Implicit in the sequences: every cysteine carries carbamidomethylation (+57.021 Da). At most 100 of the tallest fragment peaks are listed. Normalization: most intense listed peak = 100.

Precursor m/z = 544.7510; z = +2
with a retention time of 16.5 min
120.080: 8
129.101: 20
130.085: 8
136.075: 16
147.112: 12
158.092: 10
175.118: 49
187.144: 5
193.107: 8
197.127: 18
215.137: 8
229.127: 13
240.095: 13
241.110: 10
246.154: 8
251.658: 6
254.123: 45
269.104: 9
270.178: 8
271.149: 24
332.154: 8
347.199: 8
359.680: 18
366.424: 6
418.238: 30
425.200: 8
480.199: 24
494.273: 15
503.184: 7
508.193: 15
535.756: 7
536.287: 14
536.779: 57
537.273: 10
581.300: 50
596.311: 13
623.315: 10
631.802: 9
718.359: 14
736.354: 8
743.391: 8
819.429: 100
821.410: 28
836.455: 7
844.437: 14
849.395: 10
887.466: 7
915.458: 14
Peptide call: (-17.03)-QQMHYATAR 99%
Modifications: cyclisation to pyroglutamate on the N-terminus
Molecular formula: C46H69N15O14S
Theoretical neutral mass: 1087.4869 Da
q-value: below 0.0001
From protein: DNA replication licensing factor MCM2 (mcm-2, Q9XXI9)
Protein positions: 816-824
Species: Caenorhabditis elegans
Precursor neutral mass: 1087.487 Da
Peak labels: y1 +R at 175.118 | y2 +A at 246.154 | y3 +T at 347.199 | y4 +A at 418.238 | y5 +Y at 581.300 | y6 +H at 718.359 | y6++ at 359.680 | y7 +M at 849.395 | y7++ at 425.200 | b2 +(-17.03)-QQ at 240.095 | b4 +MH at 508.193 | y1-NH3 at 158.092 | y2-NH3 at 229.127 | a4 at 480.199 | imm. Y at 136.075

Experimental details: The sample material stems from Caenorhabditis elegans. Recorded for this sample: material: embryos; treatment: heat stress (26 °C); extract: GFP-Trap immunoprecipitation. The protease used was trypsin. Fragmentation was carried out by HCD, with Orbitrap Exploris 480 as the instrument.